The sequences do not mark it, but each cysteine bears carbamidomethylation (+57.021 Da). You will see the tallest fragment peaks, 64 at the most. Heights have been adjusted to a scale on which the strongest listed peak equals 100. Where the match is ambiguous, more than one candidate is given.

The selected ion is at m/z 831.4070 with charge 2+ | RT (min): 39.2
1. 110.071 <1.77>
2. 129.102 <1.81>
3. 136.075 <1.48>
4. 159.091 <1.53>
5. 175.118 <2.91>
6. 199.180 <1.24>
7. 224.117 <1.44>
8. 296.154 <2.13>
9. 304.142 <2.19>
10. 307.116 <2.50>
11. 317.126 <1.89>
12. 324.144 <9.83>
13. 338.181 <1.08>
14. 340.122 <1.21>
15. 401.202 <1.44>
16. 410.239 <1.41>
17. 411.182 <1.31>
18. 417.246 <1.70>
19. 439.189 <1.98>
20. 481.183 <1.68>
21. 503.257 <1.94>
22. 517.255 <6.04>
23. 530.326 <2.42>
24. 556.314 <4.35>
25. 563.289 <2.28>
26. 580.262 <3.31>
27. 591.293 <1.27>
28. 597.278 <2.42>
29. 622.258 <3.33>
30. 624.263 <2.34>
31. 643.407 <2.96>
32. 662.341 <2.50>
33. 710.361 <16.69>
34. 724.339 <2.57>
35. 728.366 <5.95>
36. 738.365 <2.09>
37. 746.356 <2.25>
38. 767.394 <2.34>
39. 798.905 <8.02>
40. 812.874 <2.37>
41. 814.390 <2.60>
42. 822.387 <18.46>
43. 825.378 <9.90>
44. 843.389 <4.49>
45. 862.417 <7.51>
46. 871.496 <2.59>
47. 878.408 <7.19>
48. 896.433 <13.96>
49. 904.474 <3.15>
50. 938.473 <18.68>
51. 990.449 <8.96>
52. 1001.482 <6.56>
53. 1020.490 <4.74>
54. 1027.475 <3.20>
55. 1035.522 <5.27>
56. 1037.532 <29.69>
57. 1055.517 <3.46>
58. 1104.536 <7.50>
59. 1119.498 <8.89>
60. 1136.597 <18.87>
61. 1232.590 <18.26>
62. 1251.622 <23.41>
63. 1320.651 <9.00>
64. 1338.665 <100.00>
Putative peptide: WHSDVVIDIVCYR
Chance of being right: 99%
Mods: only the fixed ones
Chemical formula: C75H112N20O21S
Bonds covered: 11 of 12
Order taken from the database: V10-C11
Fragment annotation: 110.071 H immonium; 136.075 Y immonium; 159.091 W immonium; 175.118 y1; 296.154 a2; 324.144 b2; 338.181 y2; 340.122 int. HSD; 401.202 int. SDVV; 411.182 b3; 439.189 int. HSDV; 481.183 y3-NH3; 580.262 y4-NH3; 597.278 y4; 710.361 y5; 724.339 b6; 738.365 y12++; 822.387 parent-H2O++; 825.378 y6; 938.473 y7; 1037.532 y8; 1136.597 y9; 1251.622 y10; 1320.651 y11-H2O; 1338.665 y11

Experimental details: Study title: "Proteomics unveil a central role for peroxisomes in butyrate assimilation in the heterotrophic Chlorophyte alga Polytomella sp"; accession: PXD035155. The sample was prepared from Polytomella sp. SAG 198.80. Sample conditions: strain: SAG 198.80; material: cells; medium: HAP medium with acetate (1 gC/L); time: exponential growth phase. The protease used was trypsin. Spectrometer: Q Exactive HF.